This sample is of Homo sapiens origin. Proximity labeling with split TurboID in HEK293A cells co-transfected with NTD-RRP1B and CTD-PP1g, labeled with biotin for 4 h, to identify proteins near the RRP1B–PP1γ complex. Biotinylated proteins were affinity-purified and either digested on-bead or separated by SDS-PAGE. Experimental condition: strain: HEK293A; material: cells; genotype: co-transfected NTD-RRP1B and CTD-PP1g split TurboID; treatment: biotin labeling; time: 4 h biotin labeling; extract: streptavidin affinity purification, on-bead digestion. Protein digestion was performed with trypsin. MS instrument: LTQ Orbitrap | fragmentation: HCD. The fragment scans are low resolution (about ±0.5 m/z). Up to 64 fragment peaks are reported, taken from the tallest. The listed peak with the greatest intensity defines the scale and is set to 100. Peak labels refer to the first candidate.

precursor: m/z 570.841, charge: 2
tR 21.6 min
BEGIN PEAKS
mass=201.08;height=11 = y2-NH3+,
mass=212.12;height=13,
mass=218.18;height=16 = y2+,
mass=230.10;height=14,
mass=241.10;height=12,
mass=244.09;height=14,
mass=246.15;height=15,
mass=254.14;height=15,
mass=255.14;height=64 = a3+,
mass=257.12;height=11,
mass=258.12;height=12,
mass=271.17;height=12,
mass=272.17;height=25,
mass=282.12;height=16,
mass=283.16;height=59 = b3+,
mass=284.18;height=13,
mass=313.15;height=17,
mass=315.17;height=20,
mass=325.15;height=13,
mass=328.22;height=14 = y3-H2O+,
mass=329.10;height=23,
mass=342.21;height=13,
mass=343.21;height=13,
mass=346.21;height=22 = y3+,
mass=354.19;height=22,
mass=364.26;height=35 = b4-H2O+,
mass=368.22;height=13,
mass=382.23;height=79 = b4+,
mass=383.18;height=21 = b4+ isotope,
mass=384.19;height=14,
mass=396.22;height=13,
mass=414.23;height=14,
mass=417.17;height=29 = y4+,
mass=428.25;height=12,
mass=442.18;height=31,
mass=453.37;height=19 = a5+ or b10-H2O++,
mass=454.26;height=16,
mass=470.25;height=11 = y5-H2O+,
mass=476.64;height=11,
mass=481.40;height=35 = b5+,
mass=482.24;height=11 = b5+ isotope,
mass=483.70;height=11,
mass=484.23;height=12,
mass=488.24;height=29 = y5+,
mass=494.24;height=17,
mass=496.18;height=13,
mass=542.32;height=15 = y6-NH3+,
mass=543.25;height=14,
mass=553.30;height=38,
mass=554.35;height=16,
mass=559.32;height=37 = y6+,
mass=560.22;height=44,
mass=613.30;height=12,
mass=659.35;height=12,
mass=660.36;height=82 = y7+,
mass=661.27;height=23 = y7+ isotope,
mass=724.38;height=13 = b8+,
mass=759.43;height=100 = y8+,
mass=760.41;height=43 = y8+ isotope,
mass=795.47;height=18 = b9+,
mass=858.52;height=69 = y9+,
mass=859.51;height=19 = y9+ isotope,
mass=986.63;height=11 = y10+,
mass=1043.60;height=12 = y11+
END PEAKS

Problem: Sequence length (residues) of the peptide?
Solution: Residues: 12.

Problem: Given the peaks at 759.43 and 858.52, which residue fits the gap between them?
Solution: A gap of 99.09 fits valine (V), residue mass 99.07.

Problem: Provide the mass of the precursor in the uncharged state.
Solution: The expression (m/z − 1.00728) × 2 evaluates to 1139.667 Da.

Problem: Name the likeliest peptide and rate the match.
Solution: {"PGKVVTAAAQAK": "firm, 99%"}

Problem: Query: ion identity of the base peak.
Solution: It is y8+ at m/z 759.43: the last 8 residues (VTAAAQAK), charge 1+.

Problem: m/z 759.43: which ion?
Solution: Peak at m/z 759.43, assigned y8+: the last 8 residues (VTAAAQAK), charge 1+.